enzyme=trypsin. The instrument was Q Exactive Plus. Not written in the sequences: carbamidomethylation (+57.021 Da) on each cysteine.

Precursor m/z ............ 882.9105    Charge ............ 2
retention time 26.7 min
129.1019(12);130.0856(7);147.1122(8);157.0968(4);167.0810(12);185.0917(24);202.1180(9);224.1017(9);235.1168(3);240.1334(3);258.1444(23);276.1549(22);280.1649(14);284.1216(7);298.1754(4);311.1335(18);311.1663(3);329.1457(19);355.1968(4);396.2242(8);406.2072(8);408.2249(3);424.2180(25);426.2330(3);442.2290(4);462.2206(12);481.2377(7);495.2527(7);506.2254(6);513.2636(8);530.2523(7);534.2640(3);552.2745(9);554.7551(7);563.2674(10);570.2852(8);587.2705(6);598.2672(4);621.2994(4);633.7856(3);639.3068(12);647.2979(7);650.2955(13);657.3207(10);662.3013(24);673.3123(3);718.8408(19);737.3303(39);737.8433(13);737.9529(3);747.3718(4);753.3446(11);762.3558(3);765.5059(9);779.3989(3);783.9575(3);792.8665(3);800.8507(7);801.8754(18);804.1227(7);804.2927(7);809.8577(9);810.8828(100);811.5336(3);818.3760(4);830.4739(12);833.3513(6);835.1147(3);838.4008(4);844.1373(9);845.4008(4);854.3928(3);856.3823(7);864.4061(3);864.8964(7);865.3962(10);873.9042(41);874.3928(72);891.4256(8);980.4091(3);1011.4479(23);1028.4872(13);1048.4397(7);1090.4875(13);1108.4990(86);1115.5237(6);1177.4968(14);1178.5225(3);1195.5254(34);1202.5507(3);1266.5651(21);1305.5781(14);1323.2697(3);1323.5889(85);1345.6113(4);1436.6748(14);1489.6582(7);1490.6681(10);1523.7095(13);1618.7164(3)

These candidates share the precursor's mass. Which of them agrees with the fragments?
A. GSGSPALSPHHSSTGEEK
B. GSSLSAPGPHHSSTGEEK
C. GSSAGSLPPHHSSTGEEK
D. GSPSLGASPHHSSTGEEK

Answer: D (GSPSLGASPHHSSTGEEK). Matches (b and y ions) = 24 for A, 21 for B, 21 for C and 34 for D.

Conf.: firm, 99%
Labelled peaks: 147.1122 (y1), 276.1549 (y2), 462.2206 (y4), 563.2674 (y5), 650.2955 (y6), 737.3303 (y7), 874.3928 (y8), 1011.4479 (y9), 506.2254 (y9^2), 1108.4990 (y10), 554.7551 (y10^2), 1195.5254 (y11), 598.2672 (y11^2), 1266.5651 (y12), 633.7856 (y12^2), 1323.5889 (y13), 662.3013 (y13^2), 1436.6748 (y14), 718.8408 (y14^2), 1523.7095 (y15), 762.3558 (y15^2), 810.8828 (y16^2), 854.3928 (y17^2), 329.1457 (b4), 442.2290 (b5), 570.2852 (b7), 657.3207 (b8), 891.4256 (b10), 1028.4872 (b11), 1115.5237 (b12), 1202.5507 (b13), 1489.6582 (b16), 1618.7164 (b17), 809.8577 (b17^2), 129.1019 (y1-18), 130.0856 (y1-17), 258.1444 (y2-18), 856.3823 (y8-18), 1090.4875 (y10-18), 1178.5225 (y11-17), 1305.5781 (y13-18), 753.3446 (y15-18^2), 801.8754 (y16-18^2), 845.4008 (y17-18^2), 224.1017 (b3-18), 311.1335 (b4-18), 424.2180 (b5-18), 481.2377 (b6-18), 552.2745 (b7-18), 639.3068 (b8-18), 800.8507 (b17-18^2), 873.9042 (precursor-18^2), 157.0968 (SP-28 internal), 167.0810 (SP-18 internal), 185.0917 (SP internal), 235.1168 (PH internal), 280.1649 (PSL-18 internal), 298.1754 (PSL internal), 355.1968 (PSLG internal), 426.2330 (PSLGA internal), 513.2636 (PSLGAS internal), 1490.6681 (b16 M+1)